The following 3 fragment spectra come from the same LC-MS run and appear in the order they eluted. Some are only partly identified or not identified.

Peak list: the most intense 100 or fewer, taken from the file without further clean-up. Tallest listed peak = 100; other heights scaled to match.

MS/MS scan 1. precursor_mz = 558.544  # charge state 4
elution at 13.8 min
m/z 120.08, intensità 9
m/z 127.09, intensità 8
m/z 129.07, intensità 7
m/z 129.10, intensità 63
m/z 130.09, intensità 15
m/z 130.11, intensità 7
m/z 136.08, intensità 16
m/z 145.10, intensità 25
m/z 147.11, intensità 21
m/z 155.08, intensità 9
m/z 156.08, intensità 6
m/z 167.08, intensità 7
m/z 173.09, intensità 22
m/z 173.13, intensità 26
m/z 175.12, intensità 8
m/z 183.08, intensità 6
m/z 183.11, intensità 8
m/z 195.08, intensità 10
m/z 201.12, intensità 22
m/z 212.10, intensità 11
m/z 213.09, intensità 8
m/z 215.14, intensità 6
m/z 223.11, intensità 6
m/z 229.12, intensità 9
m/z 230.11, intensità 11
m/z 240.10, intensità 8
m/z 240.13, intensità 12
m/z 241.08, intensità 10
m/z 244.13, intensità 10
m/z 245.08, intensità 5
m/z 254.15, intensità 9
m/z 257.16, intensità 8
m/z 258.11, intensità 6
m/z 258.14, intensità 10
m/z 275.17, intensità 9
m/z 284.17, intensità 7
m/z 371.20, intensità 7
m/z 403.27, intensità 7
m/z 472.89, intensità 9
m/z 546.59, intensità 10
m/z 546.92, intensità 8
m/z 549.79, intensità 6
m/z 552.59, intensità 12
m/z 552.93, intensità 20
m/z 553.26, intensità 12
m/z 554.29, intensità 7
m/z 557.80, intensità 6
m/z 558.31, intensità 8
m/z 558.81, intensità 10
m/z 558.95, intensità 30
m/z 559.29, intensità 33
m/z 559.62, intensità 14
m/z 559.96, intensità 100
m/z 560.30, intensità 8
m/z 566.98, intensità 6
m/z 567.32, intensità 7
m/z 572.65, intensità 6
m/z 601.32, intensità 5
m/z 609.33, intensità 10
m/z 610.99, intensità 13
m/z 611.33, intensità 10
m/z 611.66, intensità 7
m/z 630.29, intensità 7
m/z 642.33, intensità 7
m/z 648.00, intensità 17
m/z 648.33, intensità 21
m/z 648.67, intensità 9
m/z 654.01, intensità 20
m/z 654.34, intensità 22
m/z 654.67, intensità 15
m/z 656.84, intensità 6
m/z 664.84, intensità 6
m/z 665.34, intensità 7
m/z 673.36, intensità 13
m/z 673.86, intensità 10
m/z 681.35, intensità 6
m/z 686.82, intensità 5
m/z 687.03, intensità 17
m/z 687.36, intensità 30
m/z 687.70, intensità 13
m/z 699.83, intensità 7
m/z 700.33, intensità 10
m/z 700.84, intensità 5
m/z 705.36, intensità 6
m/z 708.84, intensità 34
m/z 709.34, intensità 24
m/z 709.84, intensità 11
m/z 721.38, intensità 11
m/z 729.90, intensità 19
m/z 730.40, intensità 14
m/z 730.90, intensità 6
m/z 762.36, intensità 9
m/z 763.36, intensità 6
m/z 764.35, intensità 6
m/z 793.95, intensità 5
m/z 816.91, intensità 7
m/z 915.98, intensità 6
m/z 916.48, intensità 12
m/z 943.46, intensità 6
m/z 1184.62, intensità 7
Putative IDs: no peptide assigned

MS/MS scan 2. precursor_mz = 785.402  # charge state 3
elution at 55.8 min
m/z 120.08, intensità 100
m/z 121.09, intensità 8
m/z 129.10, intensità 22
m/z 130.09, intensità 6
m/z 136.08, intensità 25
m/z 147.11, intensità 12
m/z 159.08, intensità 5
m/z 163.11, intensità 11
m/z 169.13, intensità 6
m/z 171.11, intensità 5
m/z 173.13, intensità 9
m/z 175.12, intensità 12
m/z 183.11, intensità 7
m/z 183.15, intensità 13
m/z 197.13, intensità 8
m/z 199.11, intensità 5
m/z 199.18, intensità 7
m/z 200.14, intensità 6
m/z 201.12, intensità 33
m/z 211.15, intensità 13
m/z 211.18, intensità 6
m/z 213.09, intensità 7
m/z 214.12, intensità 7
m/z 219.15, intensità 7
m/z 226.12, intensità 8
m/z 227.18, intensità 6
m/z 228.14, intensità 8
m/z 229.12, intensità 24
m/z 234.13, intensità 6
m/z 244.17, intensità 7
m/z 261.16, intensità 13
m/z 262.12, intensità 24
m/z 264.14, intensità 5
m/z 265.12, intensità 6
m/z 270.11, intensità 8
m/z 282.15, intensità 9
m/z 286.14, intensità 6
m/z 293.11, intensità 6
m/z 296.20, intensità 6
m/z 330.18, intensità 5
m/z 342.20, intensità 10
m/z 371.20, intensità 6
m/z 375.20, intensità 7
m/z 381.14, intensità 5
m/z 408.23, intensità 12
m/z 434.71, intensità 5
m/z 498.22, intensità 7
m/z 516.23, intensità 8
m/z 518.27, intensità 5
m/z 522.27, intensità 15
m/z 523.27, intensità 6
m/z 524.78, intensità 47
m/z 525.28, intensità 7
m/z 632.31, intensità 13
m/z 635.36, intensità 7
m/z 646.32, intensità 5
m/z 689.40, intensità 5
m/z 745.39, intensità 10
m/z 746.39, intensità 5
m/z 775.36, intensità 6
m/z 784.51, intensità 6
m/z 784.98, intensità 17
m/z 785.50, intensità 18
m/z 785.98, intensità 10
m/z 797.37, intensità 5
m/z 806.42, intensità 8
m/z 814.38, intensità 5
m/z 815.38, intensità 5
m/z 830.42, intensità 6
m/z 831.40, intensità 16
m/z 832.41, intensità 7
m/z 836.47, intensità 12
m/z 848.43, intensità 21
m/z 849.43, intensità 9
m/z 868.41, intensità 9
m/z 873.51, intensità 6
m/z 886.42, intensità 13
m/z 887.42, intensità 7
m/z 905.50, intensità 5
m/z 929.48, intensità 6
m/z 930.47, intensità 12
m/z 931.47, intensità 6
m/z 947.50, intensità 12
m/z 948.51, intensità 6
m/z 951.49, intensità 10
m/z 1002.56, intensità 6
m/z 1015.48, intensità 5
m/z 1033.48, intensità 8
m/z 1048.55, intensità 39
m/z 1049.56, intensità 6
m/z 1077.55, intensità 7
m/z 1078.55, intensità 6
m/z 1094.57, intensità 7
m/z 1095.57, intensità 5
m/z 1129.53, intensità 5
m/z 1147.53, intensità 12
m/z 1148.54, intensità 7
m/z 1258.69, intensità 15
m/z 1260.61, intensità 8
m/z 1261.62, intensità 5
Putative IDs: none found

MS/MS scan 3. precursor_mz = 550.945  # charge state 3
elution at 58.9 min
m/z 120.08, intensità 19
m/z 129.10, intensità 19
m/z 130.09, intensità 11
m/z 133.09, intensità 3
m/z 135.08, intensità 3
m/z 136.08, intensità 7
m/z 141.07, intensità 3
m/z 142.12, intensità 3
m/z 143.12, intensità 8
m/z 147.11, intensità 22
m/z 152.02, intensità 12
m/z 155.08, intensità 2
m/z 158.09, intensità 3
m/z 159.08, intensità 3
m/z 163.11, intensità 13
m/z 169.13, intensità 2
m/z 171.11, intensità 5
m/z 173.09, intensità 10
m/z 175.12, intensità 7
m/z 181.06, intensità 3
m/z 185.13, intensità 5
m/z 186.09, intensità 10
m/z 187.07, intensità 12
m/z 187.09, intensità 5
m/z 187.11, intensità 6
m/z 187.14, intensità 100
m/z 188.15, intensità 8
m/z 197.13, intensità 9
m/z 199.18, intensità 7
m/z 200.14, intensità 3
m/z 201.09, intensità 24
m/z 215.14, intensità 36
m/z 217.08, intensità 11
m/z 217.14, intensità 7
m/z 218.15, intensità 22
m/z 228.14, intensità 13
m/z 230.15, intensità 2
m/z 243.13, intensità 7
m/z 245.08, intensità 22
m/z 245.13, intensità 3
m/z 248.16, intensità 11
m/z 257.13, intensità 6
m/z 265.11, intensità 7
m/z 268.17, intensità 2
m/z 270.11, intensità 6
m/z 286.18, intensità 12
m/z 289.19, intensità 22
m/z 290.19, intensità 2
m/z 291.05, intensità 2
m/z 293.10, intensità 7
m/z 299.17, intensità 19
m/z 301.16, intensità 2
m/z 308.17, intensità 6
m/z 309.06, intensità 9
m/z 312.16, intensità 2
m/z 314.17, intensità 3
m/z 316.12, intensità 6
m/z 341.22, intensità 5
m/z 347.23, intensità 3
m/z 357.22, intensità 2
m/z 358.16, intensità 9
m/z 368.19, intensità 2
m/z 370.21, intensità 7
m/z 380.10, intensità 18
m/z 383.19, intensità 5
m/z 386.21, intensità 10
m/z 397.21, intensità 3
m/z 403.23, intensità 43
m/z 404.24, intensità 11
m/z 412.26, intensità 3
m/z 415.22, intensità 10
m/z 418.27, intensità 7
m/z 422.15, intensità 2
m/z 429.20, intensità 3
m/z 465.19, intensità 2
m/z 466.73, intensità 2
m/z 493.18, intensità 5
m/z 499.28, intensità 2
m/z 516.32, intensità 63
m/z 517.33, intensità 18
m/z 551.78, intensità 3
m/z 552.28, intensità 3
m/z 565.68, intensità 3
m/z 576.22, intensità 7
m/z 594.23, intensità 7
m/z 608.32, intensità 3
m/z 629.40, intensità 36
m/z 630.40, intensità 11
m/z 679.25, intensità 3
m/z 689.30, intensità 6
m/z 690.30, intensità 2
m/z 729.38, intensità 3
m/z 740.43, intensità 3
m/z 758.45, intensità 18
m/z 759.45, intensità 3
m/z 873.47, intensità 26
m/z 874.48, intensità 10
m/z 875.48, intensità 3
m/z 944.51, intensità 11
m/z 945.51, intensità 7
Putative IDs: not identified

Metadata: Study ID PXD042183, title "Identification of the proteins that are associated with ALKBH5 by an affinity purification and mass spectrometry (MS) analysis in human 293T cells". Organism: Homo sapiens. Conditions of this sample: strain: HEK293T; material: nuclear extract; genotype: overexpression of HA-tagged ALKBH5; treatment: anti-HA affinity purification (bait HA-ALKBH5); medium: DMEM with 10% fetal bovine serum; extract: anti-HA immunoprecipitate, in-gel. Digestion protease: trypsin. Measured on Q Exactive (HCD).